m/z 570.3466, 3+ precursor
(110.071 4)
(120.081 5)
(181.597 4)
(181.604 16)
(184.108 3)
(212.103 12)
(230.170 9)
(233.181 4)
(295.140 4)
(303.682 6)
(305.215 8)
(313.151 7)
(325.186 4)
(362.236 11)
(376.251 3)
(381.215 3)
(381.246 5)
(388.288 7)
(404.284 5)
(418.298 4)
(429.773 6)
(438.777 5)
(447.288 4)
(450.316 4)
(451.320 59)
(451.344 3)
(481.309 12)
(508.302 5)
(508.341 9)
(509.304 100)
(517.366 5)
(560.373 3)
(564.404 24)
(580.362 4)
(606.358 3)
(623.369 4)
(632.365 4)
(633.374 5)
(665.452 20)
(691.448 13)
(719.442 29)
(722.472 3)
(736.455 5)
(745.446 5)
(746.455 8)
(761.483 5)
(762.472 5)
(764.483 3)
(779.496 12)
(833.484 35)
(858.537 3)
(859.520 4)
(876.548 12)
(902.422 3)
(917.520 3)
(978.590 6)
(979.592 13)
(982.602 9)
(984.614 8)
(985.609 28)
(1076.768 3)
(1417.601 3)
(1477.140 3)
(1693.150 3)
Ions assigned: Imm-F (120.081), int NP-CO (184.108), int NP (212.103), int PNT-H2O (295.140), intact tag (305.215), int PNT (313.151), int PIN (325.186), b1 (362.236), y4-H2O²⁺ (381.246), y5-H2O²⁺ (429.773), y5²⁺ (438.777), y1 (451.320), a2 (481.309), b2 (509.304), y2 (564.404), b3 (606.358), y3 (665.452), a4 (691.448), b4 (719.442), y4-H2O (761.483), y4-NH3 (762.472), y4 (779.496), b5 (833.484), y5-H2O (858.537), y5-NH3 (859.520), y5 (876.548)
Putative IDs:
1. (tmtpro)-GFPINPNTLK(tmtpro) (prob. 99%)
PTMs: a TMTpro tag on the N-terminus and a TMTpro tag on K10
Molecular formula: C67[13C]14H131N15[15N]4O20
Calculated mass: 1708.0169 Da
Matched intensity: 65%
Source protein: Pleckstrin homology-like domain family B member 2 (Phldb2, Q8K1N2)
Precursor neutral mass: 1708.018 Da

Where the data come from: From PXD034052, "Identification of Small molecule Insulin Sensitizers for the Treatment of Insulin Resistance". Sample origin: Mus musculus. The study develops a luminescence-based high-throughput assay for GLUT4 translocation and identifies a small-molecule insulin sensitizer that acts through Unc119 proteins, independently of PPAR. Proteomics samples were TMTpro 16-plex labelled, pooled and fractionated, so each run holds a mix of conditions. The sample: multiplex: pooled TMTpro-16plex channels of mixed experimental conditions. Proteolysis: trypsin. Mass spectrometer: Orbitrap Eclipse. Fragmentation method: HCD.